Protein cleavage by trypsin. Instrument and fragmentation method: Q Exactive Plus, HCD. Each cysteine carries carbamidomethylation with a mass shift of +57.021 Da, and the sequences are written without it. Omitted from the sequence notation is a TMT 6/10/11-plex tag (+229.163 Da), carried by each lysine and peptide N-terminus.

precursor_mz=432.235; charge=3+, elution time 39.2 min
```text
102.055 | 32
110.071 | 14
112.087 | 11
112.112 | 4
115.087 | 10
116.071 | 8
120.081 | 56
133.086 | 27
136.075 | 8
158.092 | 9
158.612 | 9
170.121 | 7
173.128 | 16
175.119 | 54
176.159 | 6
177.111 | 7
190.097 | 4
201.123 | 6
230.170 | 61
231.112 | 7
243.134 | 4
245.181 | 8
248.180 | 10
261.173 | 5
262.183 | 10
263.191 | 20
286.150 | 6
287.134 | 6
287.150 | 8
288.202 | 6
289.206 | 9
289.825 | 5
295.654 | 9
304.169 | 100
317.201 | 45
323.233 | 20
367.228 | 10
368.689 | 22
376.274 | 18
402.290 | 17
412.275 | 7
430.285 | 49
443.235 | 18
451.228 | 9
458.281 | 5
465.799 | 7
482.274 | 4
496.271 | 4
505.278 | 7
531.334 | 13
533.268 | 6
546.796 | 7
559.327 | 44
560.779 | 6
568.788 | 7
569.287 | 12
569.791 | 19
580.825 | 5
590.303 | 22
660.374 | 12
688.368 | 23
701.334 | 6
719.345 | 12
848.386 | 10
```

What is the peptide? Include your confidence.
SLEEFRER
Probability: 0.99

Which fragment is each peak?
imm. E	102.055
imm. R-NH3	112.087
imm. F	120.081
y1-NH3	158.092
y1	175.119
whole tag	230.170
int LE	243.134
y2-H2O	286.150
y2-NH3	287.134
a1	289.206
y4-NH3++	295.654
y4++	304.169
b1	317.201
y5++	368.689
a2	402.290
b2-H2O	412.275
b2	430.285
y3-NH3	443.235
b6++	496.271
a3	531.334
b3	559.327
y4-NH3	590.303
a4	660.374
b4	688.368
y5-NH3	719.345
y6-NH3	848.386

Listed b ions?
b1, b2, b3, b4 and b6.

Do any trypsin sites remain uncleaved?
After R6; 1 in total.

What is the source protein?
Proline-serine-threonine phosphatase-interacting protein 1 (Pstpip1, P97814), residues 104 to 111.